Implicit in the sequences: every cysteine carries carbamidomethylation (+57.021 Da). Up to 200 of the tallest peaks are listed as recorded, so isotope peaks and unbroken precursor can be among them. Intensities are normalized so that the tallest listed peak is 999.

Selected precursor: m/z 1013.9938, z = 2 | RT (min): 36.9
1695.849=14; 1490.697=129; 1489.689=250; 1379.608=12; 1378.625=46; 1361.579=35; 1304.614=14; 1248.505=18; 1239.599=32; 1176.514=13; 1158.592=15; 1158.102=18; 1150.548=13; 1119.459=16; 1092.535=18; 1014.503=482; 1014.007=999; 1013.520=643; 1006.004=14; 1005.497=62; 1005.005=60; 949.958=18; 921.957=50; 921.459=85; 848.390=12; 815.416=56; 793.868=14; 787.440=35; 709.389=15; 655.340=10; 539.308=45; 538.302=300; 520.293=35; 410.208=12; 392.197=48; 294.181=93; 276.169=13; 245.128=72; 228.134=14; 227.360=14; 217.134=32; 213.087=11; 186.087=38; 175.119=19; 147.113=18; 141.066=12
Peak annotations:
* 147.113 = y1
* 294.181 = y2
* 538.302 = y4
* 815.416 = y13++
* 921.459 = y15++
* 186.087 = b2
* 1119.459 = b10
* 1248.505 = b11
* 1361.579 = b12
* 1489.689 = b13
* 793.868 = b14++
* 276.169 = y2-H2O
* 520.293 = y4-H2O
* 213.087 = PD internal
* 217.134 = PF-CO internal
* 245.128 = PF internal
* 392.197 = PFF internal
* 539.308 = y4 M+1
* 921.957 = y15++ M+1
* 1490.697 = b13 M+1
Best candidate: ANPDEASYRDELKPFFK
Estimated confidence: very high, 99%
Elemental formula: C92H135N23O29; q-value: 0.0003

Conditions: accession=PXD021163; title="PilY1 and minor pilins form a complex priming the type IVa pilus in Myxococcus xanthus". Source species: Myxococcus xanthus DK 1622. Sample details: strain: DK1622 derivative. enzyme=trypsin. The instrument used was Q Exactive.